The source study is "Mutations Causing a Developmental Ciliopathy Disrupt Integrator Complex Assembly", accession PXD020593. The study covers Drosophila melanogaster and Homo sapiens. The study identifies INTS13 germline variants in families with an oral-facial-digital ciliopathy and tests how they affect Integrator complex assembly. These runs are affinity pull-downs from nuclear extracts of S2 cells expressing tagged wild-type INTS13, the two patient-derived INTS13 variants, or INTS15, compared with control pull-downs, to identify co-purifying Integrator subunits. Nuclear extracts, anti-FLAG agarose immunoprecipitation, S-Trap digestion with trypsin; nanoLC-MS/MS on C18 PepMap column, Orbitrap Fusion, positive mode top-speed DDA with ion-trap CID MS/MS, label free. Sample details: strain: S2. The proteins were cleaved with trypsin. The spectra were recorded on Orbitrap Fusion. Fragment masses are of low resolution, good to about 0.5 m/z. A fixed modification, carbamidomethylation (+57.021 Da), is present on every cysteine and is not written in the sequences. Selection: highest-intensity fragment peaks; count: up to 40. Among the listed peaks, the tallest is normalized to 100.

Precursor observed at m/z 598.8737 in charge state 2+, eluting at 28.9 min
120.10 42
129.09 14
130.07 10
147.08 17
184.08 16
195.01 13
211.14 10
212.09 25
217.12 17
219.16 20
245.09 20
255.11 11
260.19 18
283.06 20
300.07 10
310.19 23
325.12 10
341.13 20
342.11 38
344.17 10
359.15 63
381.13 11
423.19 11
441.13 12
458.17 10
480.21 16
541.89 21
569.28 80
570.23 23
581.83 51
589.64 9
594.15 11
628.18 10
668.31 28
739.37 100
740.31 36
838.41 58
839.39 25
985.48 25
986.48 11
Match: NPFVAVPIVLK
ID confidence: near certain
Lower-ranked matches: -
Theoretical neutral mass: 1195.7329 Da
Protein's organism: Drosophila melanogaster
Order not shown by the fragments: F3-V4, P7-V9
Fragment ions: F immonium = 120.10 | y1-H2O = 129.09 | y1 = 147.08 | a2 = 184.08 | b2-NH3 = 195.01 | b2 = 212.09 | y2 = 260.19 | b3-H2O or y3-H2O = 341.13 | b3-NH3 or y3-NH3 = 342.11 | y3 or b3 = 359.15 | b4-NH3 = 441.13 | b4 = 458.17 | y10(2+) = 541.89 | y5 = 569.28 | y5 M+1 = 570.23 | prec-H2O(2+) = 589.64 | b6 = 628.18 | y6 = 668.31 | y7 = 739.37 | y7 M+1 = 740.31 | y8 or b8 = 838.41 | y9 = 985.48 | y9 M+1 = 986.48